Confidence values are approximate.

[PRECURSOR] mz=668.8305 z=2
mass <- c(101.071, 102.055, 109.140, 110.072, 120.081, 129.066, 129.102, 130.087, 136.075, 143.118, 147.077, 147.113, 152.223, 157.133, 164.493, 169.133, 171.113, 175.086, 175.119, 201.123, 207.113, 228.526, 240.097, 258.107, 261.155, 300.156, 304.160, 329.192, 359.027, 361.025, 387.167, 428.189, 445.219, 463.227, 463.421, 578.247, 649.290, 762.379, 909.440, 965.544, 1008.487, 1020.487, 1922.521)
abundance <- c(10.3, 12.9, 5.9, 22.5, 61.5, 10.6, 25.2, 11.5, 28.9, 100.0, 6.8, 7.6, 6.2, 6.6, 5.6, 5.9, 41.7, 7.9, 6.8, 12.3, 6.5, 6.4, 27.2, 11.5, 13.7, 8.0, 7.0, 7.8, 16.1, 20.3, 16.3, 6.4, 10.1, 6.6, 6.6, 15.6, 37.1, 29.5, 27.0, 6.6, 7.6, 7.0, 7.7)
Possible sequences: {"GIEQFLADW(+15.99)NK": "fairly high"}
Modified residues: oxidation on W9
Calculated mass: 1335.6459 Da
Explained intensity: 66%
Backbone bonds with an ion: 9 of 10
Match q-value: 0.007
Source protein: Transaldolase (tal, P19669)
Protein positions: 202-212
Measured neutral mass: 1335.646 Da
Fragment matches: 101.071 -> Imm-Q, 102.055 -> Imm-E, 120.081 -> Imm-F, 129.102 -> y(1)-H2O, 130.087 -> y(1)-NH3, 143.118 -> a(2), 147.113 -> y(1), 171.113 -> b(2), 240.097 -> int(EQ-H2O), 258.107 -> int(EQ), 261.155 -> y(2), 300.156 -> b(3), 445.219 -> y(3)-H2O, 463.227 -> y(3), 578.247 -> y(4), 649.290 -> y(5), 762.379 -> y(6), 909.440 -> y(7), 1020.487 -> y(8)-NH3

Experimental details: The sample was obtained from Bacillus subtilis subsp. subtilis str. 168. The sample: strain: 168. Digest: trypsin. Run on Q Exactive.